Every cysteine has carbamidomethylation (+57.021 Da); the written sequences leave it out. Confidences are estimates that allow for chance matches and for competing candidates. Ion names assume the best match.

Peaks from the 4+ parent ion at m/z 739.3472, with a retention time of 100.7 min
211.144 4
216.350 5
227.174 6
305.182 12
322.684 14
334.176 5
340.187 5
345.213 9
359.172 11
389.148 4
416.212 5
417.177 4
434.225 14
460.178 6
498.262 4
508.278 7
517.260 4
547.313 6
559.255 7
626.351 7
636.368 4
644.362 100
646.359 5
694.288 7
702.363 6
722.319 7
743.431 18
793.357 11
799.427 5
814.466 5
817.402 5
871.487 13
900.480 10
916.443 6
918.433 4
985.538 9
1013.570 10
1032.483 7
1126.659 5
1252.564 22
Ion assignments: y3+ +GTK at 305.182, y4+ +E at 434.225, y5+ +I at 547.313, y6+ +P at 644.362, y6++ at 322.684, y7+ +V at 743.431, y8+ +A at 814.466, y9+ +G at 871.487, y10+ +N at 985.538, b4+ at 417.177, b6+ +AA at 559.255, b7+ +Y at 722.319, b8+ +A at 793.357, y4-H2O+ at 416.212, y6-H2O+ at 626.351, int. PI at 211.144, int. PIE at 340.187, int. PFN at 359.172, int. GMEA at 389.148
Hits: {"VGMEAAYAPFNWTQDNSSNGAVPIEGTK": 0.90}
Modifications: none
Molecular formula: C129H192N34O44S
Monoisotopic mass: 2953.3552 Da
Matched intensity: 65%
Bond coverage: 12 of 27
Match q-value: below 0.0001
Neutral mass: 2953.360 Da
Residues whose order the peaks leave open: V1-E4, P9-S18, G26-K28
Likely also present: LGYVSLEFAQQSNDDYLLTYKYPTK (4+, m/z 739.87): b3+ at 334.176, y3+ at 345.213, y4+ at 508.278, y5+ at 636.368, y7+ at 900.480, y8+ at 1013.570, y9+ at 1126.659

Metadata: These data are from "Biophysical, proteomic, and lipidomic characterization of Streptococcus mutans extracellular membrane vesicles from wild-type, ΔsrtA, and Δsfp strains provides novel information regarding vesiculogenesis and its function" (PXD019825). Sample: Streptococcus mutans serotype C. Streptococcus mutans wild type and deletion mutants of sortase A and the 4'-phosphopantetheinyl transferase Sfp were compared. These runs are the proteomes of cytoplasmic membrane preparations from each strain. The design tests how the gene deletions change the membrane proteome. Sample conditions: material: cytoplasmic membrane; medium: Terleckyj defined medium; genotype: srtA deletion. Cleavage enzyme: trypsin. The mass spectrometer was Q Exactive HF.